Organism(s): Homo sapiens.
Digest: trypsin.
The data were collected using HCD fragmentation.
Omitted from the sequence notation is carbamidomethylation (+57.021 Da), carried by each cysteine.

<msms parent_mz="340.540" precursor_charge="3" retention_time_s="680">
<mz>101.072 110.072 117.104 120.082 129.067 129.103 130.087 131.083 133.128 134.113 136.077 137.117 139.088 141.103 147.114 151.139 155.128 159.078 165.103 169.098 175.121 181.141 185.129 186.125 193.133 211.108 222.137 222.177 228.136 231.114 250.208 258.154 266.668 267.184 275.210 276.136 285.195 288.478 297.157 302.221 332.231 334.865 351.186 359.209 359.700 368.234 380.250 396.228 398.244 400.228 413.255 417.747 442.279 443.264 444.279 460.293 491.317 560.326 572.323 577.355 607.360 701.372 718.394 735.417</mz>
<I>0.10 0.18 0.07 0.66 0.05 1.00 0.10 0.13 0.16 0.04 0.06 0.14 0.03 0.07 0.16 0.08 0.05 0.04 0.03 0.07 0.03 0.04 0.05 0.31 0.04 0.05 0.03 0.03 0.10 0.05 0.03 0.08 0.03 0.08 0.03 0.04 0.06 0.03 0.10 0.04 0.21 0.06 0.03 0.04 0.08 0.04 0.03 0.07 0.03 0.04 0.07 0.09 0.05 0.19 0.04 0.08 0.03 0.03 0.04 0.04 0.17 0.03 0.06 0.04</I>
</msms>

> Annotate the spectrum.
147.114 [y1], 275.210 [y2], 332.231 [y3], 460.293 [y4], 607.360 [y5], 735.417 [y6], 417.747 [y7^2+], 186.125 [b2], 285.195 [b3], 413.255 [b4], 560.326 [b5], 129.103 [y1-18], 130.087 [y1-17], 442.279 [y4-18], 443.264 [y4-17], 222.137 [y4-17^2+], 718.394 [y6-17], 359.700 [y6-17^2+], 169.098 [b2-17], 267.184 [b3-18], 396.228 [b4-17], 334.865 [precursor-17^3+], 228.136 [internal VQ], 276.136 [internal QF], 101.072 [immonium Q], 120.082 [immonium F]

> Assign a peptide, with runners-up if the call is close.
1) GKVQFQGKK (99%)

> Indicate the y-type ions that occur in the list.
y1, y2, y3, y4, y5, y6 and y7.

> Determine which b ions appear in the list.
b2, b3, b4 and b5.

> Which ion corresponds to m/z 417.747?
The ion observed at m/z 417.747 is y7^2+. It represents the last 7 residues (VQFQGKK), charge 2+.

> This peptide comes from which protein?
Lupus La protein (SSB, P05455), residues 353 to 361.